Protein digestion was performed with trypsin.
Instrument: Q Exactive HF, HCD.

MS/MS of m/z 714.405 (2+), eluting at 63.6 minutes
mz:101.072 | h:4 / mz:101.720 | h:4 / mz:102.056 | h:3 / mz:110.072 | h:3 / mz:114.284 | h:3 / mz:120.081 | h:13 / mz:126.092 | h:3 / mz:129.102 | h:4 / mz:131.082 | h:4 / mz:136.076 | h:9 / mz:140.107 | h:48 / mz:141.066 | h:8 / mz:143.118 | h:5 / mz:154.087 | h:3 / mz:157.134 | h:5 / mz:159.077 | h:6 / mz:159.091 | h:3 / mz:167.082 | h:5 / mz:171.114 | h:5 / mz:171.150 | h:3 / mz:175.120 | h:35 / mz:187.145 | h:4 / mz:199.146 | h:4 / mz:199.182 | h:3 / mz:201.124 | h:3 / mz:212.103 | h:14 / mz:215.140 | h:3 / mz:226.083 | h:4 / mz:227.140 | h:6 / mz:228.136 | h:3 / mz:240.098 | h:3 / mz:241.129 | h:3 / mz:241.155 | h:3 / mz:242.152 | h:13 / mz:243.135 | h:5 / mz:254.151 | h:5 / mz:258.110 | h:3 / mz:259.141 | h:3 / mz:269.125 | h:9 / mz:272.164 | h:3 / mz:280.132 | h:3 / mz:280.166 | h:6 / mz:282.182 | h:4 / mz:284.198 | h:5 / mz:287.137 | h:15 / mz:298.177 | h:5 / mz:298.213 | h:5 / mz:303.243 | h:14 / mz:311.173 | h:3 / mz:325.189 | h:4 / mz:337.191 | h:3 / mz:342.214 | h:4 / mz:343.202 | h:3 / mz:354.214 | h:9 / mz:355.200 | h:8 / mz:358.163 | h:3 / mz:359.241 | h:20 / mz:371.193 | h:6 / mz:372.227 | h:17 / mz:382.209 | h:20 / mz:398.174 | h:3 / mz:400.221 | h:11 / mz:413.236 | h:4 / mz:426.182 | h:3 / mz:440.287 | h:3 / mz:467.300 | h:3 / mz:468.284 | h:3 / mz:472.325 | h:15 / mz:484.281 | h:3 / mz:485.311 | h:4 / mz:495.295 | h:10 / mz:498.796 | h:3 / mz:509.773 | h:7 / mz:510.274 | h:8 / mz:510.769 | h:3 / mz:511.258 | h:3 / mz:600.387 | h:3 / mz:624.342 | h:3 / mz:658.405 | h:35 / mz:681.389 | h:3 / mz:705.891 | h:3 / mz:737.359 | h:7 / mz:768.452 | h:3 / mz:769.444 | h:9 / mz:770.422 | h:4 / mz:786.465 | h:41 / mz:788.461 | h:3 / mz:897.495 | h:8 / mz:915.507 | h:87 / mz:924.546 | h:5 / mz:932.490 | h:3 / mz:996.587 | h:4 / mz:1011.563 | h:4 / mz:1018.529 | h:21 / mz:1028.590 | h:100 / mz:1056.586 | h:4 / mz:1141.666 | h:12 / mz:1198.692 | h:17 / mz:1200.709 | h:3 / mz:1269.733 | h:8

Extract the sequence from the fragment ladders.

Precursor neutral mass is 1426.795 Da (m/z 714.405, charge state 2+).

y series (read from the C-terminus; start 19.018, water plus a proton):
y1 175.120: +156.102 = R
y? 359.241: +184.121 = a gap that fits A + L/I (order open)
y? 472.325: +113.084 = L/I
y? 658.405: +186.080 = W
y? 786.465: +128.060 = Q
y? 915.507: +129.042 = E
y? 1028.590: +113.083 = L/I
y? 1141.666: +113.076 = L/I
y? 1198.692: +57.026 = G
y? 1269.733: +71.041 = A
Beyond the last y ion, up to the whole peptide (MH+): 158.07 = a gap that fits A + S, or G + T (order open)

In the b series, reading runs from the N-terminus and begins at a proton (1.007):
b2 159.077: +158.070 = a gap that fits A + S, or G + T (order open)
b? 287.137: +128.060 = a gap that fits Q, or A + G (order open)
b? 400.221: +113.084 = L/I

Reading, N- to C-terminus: [158.070 Da]AGLLEQWL[184.121 Da]R (unresolved stretches are given as masses). L stands for leucine or isoleucine, which have the same mass.

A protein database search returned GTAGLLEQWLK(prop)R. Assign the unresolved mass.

GT accounts for the 158.070 gap (calc. 158.069).
K(prop) accounts for the 184.121 gap (calc. 184.121).
The whole peptide comes to 1426.793 Da, against 1426.795 measured.

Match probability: 0.90
Ion assignments: 101.072 -> imm. Q; 102.056 -> imm. E; 131.082 -> a2; 141.066 -> b2-18; 143.118 -> internal-GL-28; 159.077 -> b2; 159.091 -> imm. W; 171.114 -> internal-GL; 175.120 -> y1; 212.103 -> b3-18; 215.140 -> internal-LE-28; 240.098 -> internal-EQ-18; 242.152 -> internal-AGL; 243.135 -> internal-LE; 258.110 -> internal-EQ; 259.141 -> a4; 269.125 -> b4-18; 284.198 -> internal-GLL; 287.137 -> b4; 298.213 -> internal-LK(prop); 342.214 -> y2-17; 359.241 -> y2; 371.193 -> internal-LEQ; 372.227 -> a5; 382.209 -> b5-18; 400.221 -> b5; 472.325 -> y3; 484.281 -> internal-LLEQ; 495.295 -> b6-18; 624.342 -> b7-18; 658.405 -> y4; 705.891 -> precursor-17^2; 769.444 -> y5-17; 786.465 -> y5; 897.495 -> y6-18; 915.507 -> y6; 1011.563 -> y7-17; 1028.590 -> y7; 1141.666 -> y8; 1198.692 -> y9; 1269.733 -> y10